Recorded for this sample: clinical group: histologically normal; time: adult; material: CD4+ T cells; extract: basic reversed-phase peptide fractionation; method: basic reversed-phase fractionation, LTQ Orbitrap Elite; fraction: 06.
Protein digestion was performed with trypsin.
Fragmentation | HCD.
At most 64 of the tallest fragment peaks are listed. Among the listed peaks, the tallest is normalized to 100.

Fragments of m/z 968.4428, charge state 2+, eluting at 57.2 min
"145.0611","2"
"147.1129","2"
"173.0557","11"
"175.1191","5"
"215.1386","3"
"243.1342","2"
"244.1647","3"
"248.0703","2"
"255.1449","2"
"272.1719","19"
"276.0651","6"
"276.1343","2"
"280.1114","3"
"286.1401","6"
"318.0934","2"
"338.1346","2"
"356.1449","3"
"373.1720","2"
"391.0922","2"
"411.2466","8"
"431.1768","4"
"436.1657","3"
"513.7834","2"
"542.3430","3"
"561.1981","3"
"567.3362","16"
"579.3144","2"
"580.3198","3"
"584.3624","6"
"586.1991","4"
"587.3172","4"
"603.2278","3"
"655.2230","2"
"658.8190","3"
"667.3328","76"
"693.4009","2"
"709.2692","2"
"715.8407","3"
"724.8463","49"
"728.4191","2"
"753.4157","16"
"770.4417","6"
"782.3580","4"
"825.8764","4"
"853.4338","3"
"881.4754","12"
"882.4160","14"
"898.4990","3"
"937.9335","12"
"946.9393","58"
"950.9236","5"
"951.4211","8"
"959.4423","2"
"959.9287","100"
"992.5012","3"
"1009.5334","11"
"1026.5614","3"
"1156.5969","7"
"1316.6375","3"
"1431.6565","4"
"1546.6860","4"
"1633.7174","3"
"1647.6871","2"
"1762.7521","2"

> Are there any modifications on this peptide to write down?
Yes; carbamylation on the N-terminus and carbamidomethylation on C6.

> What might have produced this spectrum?
[+43.0058]-ELSDDC[+57.0215]FQQWGVRPR
Chance of being right: 99%

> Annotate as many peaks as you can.
prec-NH3++ at 959.9287 | y10++ at 667.3328 | y11++ at 724.8463 | y2 at 272.1719 | y6-NH3 at 753.4157 | y5-NH3 at 567.3362 | y14++ at 882.4160 | y7-NH3 at 881.4754 | y8-NH3 at 1009.5334 | b1 at 173.0557 | y3-NH3 at 411.2466 | y9-NH3 at 1156.5969 | int. DC[+57.0215] at 276.0651 | b2 at 286.1401 | y5 at 584.3624 | y6 at 770.4417 | y1 at 175.1191 | y9++ at 587.3172 | y13++ at 825.8764 | y12-NH3 at 1546.6860 | y11-NH3 at 1431.6565 | y12++ at 782.3580 | int. LSDD at 431.1768 | y13-NH3 at 1633.7174 | y10-NH3 at 1316.6375 | y7 at 898.4990 | y10-NH3++ at 658.8190 | b5 at 603.2278 | y8 at 1026.5614 | int. C[+57.0215]FQ at 436.1657 | y11-H2O++ at 715.8407 | prec-H2O++ at 959.4423 | int. FQ at 276.1343 | y2-NH3 at 255.1449 | b3 at 373.1720 | a1 at 145.0611 | b13-NH3 at 1647.6871 | int. DDC[+57.0215] at 391.0922 | int. SDD at 318.0934 | int. DC[+57.0215]-CO at 248.0703 | y8++ at 513.7834

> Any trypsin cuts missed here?
The peptide contains none.

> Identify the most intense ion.
m/z 959.9287 is due to prec-NH3++, that is, the whole peptide after loss of ammonia.

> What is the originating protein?
Lysosomal Pro-X carboxypeptidase (PRCP, P42785), residues 389 to 403.